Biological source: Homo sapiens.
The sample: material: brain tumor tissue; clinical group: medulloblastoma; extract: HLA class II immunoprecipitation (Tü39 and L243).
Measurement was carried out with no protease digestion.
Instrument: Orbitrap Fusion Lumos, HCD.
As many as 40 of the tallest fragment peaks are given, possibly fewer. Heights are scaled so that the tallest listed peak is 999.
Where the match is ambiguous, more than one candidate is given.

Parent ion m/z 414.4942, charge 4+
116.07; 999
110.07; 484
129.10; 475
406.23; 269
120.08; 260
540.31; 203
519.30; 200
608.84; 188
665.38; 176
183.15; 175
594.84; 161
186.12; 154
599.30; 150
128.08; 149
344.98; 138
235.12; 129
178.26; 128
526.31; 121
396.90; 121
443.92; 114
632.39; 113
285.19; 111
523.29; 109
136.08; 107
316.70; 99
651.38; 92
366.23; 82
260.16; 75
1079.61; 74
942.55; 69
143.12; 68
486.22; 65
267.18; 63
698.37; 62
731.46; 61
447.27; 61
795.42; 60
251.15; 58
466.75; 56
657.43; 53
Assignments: {"116.07": "y1", "186.12": "b2", "285.19": "b3", "519.30": "b5", "260.16": "b5^2", "632.39": "b6", "316.70": "b6^2", "731.46": "b7", "366.23": "b7^2", "942.55": "b9", "1079.61": "b10", "540.31": "b10^2", "608.84": "b11^2", "406.23": "b11^3", "665.38": "b12^2", "443.92": "b12^3", "267.18": "b3-18", "251.15": "b5-18^2", "235.12": "internal PH", "447.27": "internal VPHI", "486.22": "internal PNHH", "599.30": "internal PNHHL", "110.07": "imm H"}
ID: GKVPHIVPNHHLPLP, very strong
Modifications: none | Calculated mass: 1653.9467 Da | Precursor mass error: +0.6 ppm | Explained intensity: 63% | Cleavages seen: 10 of 14 | Protein: Probable carboxypeptidase X1 (CPXM1, Q96SM3) | Residues: 451-465 | Protein's organism: Homo sapiens | Measured neutral mass: 1653.948 Da